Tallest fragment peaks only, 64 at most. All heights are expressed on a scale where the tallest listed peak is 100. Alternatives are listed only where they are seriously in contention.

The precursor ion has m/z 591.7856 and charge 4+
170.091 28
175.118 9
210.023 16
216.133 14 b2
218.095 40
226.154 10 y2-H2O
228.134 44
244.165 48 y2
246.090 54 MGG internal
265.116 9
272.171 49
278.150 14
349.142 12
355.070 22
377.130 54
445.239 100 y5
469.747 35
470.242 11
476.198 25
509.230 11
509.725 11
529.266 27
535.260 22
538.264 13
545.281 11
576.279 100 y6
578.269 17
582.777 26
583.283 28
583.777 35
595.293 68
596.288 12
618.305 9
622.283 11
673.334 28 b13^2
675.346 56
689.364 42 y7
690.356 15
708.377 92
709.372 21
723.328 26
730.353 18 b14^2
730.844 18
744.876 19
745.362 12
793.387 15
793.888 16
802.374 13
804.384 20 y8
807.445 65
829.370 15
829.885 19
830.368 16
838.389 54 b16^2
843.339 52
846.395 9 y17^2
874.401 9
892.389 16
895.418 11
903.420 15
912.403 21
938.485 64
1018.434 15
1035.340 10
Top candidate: SKESLQEAGKSEANTDLMGGSPK, 0.90
PTMs: none
Formula: C96H162N28O39S
Mass error: -6.0 ppm
Cleavages seen: 9 of 22
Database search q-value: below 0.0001
Protein: Monocarboxylate transporter 1 (Slc16a1, G3IDS7)
Location: 210-232
Neutral mass: 2363.113 Da
Order not shown by the fragments: S1-K2, E3-Q6, E7-A13, G19-S21, P22-K23

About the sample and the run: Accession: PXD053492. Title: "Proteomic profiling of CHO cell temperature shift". The material is from Cricetulus griseus. Sample details: strain: CHO-K1 (monoclonal antibody producing); material: cells; medium: SFM-II; treatment: temperature shift to 31 °C. Proteins were subjected to digestion with trypsin. Peptides were fragmented with HCD and the spectra were recorded on Orbitrap Eclipse.